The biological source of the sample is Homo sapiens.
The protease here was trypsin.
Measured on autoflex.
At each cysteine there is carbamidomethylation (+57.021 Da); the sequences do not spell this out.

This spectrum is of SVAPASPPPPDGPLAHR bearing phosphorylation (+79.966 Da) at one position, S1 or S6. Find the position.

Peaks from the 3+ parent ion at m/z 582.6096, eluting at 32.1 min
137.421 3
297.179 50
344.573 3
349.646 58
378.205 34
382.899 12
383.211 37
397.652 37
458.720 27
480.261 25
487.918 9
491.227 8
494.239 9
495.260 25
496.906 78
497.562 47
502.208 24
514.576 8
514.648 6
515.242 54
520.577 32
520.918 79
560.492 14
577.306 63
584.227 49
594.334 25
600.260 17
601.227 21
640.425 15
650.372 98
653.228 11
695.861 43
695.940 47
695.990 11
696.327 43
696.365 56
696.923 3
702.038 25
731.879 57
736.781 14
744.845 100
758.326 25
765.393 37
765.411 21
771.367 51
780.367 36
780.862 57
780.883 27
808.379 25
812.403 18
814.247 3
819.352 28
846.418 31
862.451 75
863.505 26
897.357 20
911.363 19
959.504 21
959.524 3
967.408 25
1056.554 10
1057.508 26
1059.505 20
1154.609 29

y13²⁺ at 696.327, y14²⁺ at 744.845 and y15²⁺ at 780.367 can be matched with the modification on S6, but not with it on S1. The residue carrying it is S6: SVAPAS(+79.97)PPPPDGPLAHR.

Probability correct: 0.99
Explained peaks:
y3 +AHR 383.211
y5²⁺ +PL 297.179
y6 +G 650.372
y7 +D 765.393
y8 +P 862.451
y9 +P 959.504
y9²⁺ 480.261
y10 +P 1056.554
y11²⁺ +P 577.306
y13²⁺ +AS(+79.97) 696.327
y14²⁺ +P 744.845
y14³⁺ 496.906
y15²⁺ +A 780.367
y14-H3PO4²⁺ 695.861
y15-H2O²⁺ 771.367
b6-H3PO4 495.260
y15²⁺+i 780.862